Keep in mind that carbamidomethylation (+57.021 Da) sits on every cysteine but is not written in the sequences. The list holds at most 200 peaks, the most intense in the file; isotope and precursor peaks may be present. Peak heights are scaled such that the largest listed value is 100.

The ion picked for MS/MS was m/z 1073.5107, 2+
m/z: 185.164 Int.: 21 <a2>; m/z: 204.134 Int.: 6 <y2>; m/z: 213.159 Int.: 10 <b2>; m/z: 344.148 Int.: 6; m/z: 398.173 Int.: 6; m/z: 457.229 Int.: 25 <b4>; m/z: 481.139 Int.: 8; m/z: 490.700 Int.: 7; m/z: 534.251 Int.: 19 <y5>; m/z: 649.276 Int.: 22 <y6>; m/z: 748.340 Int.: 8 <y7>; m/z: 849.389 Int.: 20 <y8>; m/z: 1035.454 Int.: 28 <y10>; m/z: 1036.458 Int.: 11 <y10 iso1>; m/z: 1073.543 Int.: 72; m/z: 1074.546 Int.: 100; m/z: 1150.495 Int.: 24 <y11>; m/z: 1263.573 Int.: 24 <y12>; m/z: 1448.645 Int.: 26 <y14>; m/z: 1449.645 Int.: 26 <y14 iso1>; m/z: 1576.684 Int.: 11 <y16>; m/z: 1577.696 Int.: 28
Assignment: IVEDLGAGQLDGETVDSDQGK
Confidence in the match: almost certain
Modifications: none; Chemical formula: C88H144N24O38; Share of listed intensity explained: 55%; Backbone bonds with an ion: 12 of 20; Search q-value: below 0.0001; Protein's organism: Pseudomonas aeruginosa

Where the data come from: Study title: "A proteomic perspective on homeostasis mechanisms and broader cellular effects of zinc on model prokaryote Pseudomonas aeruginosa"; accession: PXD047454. Organism: Pseudomonas aeruginosa PAO1. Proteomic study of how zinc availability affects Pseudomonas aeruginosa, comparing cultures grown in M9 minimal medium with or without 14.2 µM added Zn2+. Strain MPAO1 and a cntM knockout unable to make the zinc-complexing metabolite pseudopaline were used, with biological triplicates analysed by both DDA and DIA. Cell pellets lysed in HEPES/SDS, benzonase, DTT/iodoacetamide, magnetic bead (SP3-like) clean-up, trypsin digestion; C18 nanoLC 240-min gradient on Q Exactive, DDA top10 and DIA 24 m/z windows. The sample: material: cells; medium: M9 minimal medium; time: 16 h (mid-log phase). The proteins were cleaved with trypsin. The instrument used was Q Exactive.